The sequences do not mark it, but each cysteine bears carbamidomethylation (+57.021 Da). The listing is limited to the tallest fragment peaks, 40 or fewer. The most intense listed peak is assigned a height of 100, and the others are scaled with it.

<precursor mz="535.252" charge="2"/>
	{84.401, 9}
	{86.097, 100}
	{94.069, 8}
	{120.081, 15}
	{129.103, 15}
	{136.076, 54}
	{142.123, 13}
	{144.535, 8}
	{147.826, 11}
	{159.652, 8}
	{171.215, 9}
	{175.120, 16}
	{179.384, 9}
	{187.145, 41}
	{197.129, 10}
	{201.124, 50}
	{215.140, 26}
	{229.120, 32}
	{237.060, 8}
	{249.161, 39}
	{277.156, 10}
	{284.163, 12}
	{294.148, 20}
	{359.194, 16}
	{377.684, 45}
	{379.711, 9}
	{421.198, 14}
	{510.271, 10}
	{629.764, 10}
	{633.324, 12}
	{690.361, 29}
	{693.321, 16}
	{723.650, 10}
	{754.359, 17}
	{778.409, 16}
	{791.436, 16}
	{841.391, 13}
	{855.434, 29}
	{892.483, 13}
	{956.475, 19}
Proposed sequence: DLSPM[+15.9949]STFR
Posterior probability: 0.98
Calculated monoisotopic mass: 1068.4910 Da; Intensity explained: 42%; Cleavages seen: 4 of 8; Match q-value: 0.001; Observed mass: 1068.489 Da; Stretches of unproven order: D1-L2, P4-M5, S6-F8
Peak assignments: Imm-L/I at 86.10, Imm-F at 120.08, y1 at 175.12, a2 at 201.12, b2 at 229.12, y6++ at 377.68, y7++ at 421.20, y4 at 510.27, y6-CH4SO at 690.36, y6 at 754.36, y7 at 841.39

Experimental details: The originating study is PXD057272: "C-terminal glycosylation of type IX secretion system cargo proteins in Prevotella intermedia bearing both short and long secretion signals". Taxonomy: Prevotella intermedia ATCC 25611 = DSM 20706. Sample details: strain: ATCC 25611; medium: brain-heart infusion and tryptic soy broth with hemin, vitamin K and cysteine; time: 24 h growth. The digestion used trypsin. Mass spectrometer: Orbitrap Fusion Lumos.